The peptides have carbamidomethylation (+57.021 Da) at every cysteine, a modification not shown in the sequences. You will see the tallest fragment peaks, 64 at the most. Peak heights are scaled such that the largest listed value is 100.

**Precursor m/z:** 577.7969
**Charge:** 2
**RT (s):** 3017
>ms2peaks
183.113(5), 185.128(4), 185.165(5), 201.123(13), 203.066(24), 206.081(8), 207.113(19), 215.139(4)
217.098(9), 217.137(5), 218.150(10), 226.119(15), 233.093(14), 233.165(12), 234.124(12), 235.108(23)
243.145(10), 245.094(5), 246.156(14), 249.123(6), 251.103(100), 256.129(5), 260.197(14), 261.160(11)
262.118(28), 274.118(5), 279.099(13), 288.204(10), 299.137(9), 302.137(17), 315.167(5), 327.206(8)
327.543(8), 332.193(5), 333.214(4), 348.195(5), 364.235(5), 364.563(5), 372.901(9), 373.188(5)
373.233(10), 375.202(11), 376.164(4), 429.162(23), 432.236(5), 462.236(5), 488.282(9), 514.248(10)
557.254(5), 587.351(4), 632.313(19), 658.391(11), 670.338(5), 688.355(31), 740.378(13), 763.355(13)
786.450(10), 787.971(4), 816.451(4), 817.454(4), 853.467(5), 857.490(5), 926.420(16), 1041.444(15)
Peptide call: SDVLFNFNKA (80%)
Neutral mass: 1153.579 Da
Identified fragments: 201.123: y2-NH3; 203.066: b2; 218.150: y2; 302.137: b3; 315.167: y3-NH3; 332.193: y3; 462.236: y4-NH3; 740.378: y6; 853.467: y7

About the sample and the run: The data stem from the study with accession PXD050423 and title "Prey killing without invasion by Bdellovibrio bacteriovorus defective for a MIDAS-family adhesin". The sample: organism: Escherichia coli prey with Bdellovibrio bacteriovorus predator; strain: B. bacteriovorus HD100 Δbd0875 on E. coli S17-1; material: empty bdelloplasts enriched by Percoll gradient; genotype: predator deletion of bd0875 (MIDAS adhesin). Cleavage enzyme: trypsin. Recorded with HCD fragmentation (instrument: Q Exactive).